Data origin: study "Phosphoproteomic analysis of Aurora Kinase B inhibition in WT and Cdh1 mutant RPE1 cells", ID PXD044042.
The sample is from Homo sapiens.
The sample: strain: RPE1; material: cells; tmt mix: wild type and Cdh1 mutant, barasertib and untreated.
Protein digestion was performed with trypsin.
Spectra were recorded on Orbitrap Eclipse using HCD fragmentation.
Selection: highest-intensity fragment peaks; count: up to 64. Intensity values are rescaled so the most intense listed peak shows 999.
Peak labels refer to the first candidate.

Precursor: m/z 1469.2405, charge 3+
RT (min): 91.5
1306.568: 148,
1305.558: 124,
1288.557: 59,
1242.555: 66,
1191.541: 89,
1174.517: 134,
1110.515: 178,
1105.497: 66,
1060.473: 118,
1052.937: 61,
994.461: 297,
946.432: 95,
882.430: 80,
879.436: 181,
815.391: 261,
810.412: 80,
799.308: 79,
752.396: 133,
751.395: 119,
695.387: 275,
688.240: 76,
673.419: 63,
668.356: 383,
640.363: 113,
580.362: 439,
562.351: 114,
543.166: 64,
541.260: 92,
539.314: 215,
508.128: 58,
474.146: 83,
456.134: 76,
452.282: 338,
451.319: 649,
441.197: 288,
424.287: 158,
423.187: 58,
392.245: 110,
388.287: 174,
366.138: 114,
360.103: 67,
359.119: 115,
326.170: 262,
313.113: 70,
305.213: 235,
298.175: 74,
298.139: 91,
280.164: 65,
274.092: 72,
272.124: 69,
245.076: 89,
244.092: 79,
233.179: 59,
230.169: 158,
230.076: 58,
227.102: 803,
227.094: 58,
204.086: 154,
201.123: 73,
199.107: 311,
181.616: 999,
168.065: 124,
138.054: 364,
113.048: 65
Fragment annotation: y1 451.319, y2 580.362, b3 668.356, b1 452.282, y6-H3PO4 994.461, internal PEVD 441.197, y3 695.387, internal DLP 326.170, b4 815.391, intact tag 305.213, b2 539.314, y5-H3PO4 879.436, b7-CH4SO 1110.515, a1 424.287, b8 isotope 1306.568, b7 1174.517, b8 1305.558, b4-CH4SO 751.395, b6 1060.473, internal GGDE 359.119, y2-H2O 562.351, a3 640.363, b5 946.432, b5-CH4SO 882.430, y4 810.412, internal DGA 244.092, internal VDG 272.124, internal DED 360.103, internal GGD 230.076
Match: [+304.2071]-FSEM[+15.9949]MNNMGGDEDVDLPEVDGADDDS[+79.9663]QDS[+79.9663]DDEK[+304.2071]
Reliability: 85%
Runners-up: something else, 15%
Calculated mass: 4404.6927 Da | Backbone bonds with an ion: 12 of 32 | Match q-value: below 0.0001 | Species: Homo sapiens | Neutral mass: 4404.700 Da | Stretches of unproven order: G9-S29